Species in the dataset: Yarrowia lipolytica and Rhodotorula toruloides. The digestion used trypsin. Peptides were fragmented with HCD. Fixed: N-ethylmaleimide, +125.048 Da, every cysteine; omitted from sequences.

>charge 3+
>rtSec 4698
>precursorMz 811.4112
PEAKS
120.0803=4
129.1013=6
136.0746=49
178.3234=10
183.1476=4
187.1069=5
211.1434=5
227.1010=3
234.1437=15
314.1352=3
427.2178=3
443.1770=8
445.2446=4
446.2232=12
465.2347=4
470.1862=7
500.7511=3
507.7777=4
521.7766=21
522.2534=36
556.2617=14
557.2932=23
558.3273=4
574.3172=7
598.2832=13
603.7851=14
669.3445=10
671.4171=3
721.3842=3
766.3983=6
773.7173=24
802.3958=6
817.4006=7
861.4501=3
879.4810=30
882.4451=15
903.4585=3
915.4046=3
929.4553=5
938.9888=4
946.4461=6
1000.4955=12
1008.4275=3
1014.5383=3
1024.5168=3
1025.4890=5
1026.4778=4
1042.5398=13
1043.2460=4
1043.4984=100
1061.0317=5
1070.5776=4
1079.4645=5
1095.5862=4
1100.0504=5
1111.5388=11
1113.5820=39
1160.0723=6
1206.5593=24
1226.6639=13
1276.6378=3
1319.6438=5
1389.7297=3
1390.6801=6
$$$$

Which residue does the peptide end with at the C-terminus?
K = lysine.

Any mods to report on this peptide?
No.

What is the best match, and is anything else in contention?
  IPTDELPLYALYPENEKPDSK [0.99]

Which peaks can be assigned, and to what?
1043.4984 = y9+ | 136.0746 = immonium Y | 1113.5820 = b10+ | 522.2534 = y9++ | 879.4810 = b8+ | 773.7173 = y20+++ | 1206.5593 = y10+ | 557.2932 = y5-NH3+ | 234.1437 = y2+ | 882.4451 = y15++ | 556.2617 = b5+ | 603.7851 = y10++ | 598.2832 = int PENEK | 1226.6639 = b11+ | 1042.5398 = b9+ | 446.2232 = y4+ | 1111.5388 = y19++ | 669.3445 = b6+ | 443.1770 = int PTDE | 470.1862 = int PENE | 574.3172 = y5+ | 817.4006 = y7+ | 129.1013 = y1-H2O+ | 766.3983 = b7+ | 946.4461 = y8+ | 1160.0723 = y20++ | 1390.6801 = y12+ | 1319.6438 = y11+ | 1025.4890 = y9-H2O+ | 211.1434 = b2+ | 1061.0317 = y18++ | 1100.0504 = b19++ | 445.2446 = int PLYA | 558.3273 = int PLYAL | 938.9888 = y16++ | 1026.4778 = y9-NH3+ | 183.1476 = a2+ | 1389.7297 = b12+ | 227.1010 = int PE | 314.1352 = int PTD | 427.2178 = b4+